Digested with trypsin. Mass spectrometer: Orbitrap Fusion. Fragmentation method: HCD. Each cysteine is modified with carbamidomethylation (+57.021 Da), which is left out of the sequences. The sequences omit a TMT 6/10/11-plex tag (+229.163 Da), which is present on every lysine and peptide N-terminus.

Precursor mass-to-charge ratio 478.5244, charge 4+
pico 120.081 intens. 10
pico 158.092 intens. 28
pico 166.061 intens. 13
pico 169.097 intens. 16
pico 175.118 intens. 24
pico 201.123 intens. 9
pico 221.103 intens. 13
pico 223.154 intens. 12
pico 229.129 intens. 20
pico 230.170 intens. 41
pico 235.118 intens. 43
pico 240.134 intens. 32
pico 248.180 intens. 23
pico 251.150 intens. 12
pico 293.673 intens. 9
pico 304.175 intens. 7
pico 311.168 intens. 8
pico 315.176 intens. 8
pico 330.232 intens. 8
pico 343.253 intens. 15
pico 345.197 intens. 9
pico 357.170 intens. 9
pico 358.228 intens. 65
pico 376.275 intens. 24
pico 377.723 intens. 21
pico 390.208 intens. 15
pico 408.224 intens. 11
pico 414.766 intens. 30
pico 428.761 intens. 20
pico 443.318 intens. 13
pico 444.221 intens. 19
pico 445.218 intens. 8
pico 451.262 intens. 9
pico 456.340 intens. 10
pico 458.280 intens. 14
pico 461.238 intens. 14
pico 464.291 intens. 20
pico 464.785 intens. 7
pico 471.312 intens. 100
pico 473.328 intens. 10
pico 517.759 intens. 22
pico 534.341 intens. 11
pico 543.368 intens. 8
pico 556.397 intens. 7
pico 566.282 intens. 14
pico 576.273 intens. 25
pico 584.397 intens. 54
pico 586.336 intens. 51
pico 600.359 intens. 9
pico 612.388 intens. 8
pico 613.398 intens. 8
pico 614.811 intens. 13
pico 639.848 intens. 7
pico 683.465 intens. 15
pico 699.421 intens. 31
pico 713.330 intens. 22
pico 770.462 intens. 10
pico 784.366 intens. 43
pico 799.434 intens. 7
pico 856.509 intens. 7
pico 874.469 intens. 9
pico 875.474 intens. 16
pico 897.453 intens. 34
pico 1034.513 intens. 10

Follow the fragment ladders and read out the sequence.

The precursor at m/z 478.5244, charge 4+, has a neutral mass of 1910.068 Da.

y series, read from the C-terminus, beginning at water plus a proton (19.018):
y1 175.118: +156.100 = R
y? 390.208: +215.090 = a gap consistent with N + T, or Q + S
y? 576.273: +186.065 = a gap consistent with W, or A + D, or E + G
y? 713.330: +137.057 = H
y? 784.366: +71.036 = A
y? 897.453: +113.087 = L/I
y? 1034.513: +137.060 = H
The last y ion falls 876.56 short of MH+, which corresponds to residues not identified by this step

b-ion ladder, read starting at the N-terminus, from a single proton (1.007):
b1 358.228: +357.221 = Q with the terminal +229.16
b2 471.312: +113.084 = L/I
b3 584.397: +113.085 = L/I
b4 683.465: +99.068 = V

From b 683.465, y 1034.513 and the neutral mass: 194.11 = a gap consistent with P + P

The steps fix QLLV[gap 194.11]HLAH[gap 186.065][gap 215.090]R, where a mass stands for residues that they leave open. L stands for leucine or isoleucine, which have the same mass.

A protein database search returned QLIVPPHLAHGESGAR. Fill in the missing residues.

194.11 = PP (calculated 194.106)
186.065 = GE (calculated 186.064)
215.090 = SGA (calculated 215.091)
Its calculated mass is 1910.069 Da, and the precursor gives 1910.068.

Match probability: 99%
Fragment annotation:
- 158.092: y_1-NH3
- 175.118: y_1
- 223.154: int. HL-CO
- 229.129: y_2-NH3
- 230.170: cleaved tag
- 235.118: int. PH
- 251.150: int. HL
- 330.232: a_1
- 357.170: y_7++
- 358.228: b_1
- 390.208: y_4
- 443.318: a_2
- 471.312: b_2
- 517.759: y_10++
- 556.397: a_3
- 566.282: y_11++
- 576.273: y_6
- 584.397: b_3
- 614.811: y_12++
- 683.465: b_4
- 713.330: y_7
- 784.366: y_8
- 897.453: y_9
- 1034.513: y_10